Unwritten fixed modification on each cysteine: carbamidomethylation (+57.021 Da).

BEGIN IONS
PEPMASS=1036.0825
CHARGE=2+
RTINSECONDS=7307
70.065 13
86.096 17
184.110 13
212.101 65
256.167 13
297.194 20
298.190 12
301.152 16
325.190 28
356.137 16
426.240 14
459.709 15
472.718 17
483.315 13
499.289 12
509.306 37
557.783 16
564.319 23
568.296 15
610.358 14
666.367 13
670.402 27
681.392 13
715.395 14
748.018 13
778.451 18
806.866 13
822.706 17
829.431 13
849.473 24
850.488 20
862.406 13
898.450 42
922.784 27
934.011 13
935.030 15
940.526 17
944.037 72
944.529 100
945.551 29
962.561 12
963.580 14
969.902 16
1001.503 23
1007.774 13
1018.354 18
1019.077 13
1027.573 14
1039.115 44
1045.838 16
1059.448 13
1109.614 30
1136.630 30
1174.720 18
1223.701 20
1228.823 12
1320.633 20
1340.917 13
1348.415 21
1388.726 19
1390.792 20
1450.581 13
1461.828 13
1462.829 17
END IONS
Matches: {"LAPNITATDLVLALTEFLR": 0.99}
PTMs: none
Mass error: -10.6 ppm
Matched intensity: 30%
Taxon: Pseudomonas taiwanensis
Order not fixed by the main ion series: L1-A2, P3-I5, T8-D9, L10-V11, L14-T15, E16-R19
Assignments:
P immonium: 70.065
L/I immonium: 86.096
b5: 509.306
y4: 564.319
b6: 610.358
b7: 681.392
y6: 778.451
y7: 849.473
y17-H2O++: 935.030
y17++: 944.037
y8-NH3: 945.551
y8: 962.561
precursor-NH3++: 1027.573
b11: 1109.614
y10: 1174.720
y12: 1390.792
y13: 1461.828
y13 isotope: 1462.829

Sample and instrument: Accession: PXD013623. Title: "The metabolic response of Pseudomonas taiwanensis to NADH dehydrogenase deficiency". This one is from Pseudomonas taiwanensis. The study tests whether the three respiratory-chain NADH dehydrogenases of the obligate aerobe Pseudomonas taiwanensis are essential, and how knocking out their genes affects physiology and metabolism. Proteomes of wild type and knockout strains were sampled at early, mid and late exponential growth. The sample: strain: VLB120; material: cells. Digestion of the proteins employed trypsin. The instrument used was 6550 iFunnel Q-TOF LC/MS.